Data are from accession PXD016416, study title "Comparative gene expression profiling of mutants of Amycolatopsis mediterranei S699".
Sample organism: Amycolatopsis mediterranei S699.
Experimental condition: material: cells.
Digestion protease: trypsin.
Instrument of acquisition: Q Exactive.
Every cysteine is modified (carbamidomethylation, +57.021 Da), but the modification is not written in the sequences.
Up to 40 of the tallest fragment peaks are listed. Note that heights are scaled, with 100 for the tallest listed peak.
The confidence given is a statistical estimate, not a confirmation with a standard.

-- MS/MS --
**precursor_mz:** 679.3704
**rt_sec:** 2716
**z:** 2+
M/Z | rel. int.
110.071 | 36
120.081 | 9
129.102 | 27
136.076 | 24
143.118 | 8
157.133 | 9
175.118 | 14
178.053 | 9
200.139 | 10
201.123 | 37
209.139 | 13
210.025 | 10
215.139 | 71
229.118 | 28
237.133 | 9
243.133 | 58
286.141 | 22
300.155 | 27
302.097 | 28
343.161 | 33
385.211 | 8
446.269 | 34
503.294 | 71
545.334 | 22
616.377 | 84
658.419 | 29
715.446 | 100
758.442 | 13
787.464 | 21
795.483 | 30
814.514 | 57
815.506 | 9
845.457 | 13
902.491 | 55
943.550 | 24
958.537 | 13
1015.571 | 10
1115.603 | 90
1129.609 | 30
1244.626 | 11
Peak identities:
- y1, 175.118
- internal-LS, 201.123
- a2, 215.139
- b2, 243.133
- b3, 300.155
- internal-EGD, 302.097
- y4, 446.269
- y5, 503.294
- y6, 616.377
- y7, 715.446
- y8, 814.514
- y9, 943.550
- y11, 1115.603
Shortlist:
1) LEGDEVVIGALSR, confident
Chemical formula: C58H100N16O21
Taxon: Amycolatopsis mediterranei
Measured neutral mass: 1356.726 Da
Order not shown by the fragments: L1-E2, A10-S12
Probably co-isolated: VENLDELVTVAR (2+, m/z 679.37): b2 229.118, b3 343.161, y6 658.419, y7 787.464, y8 902.491, y9 1015.571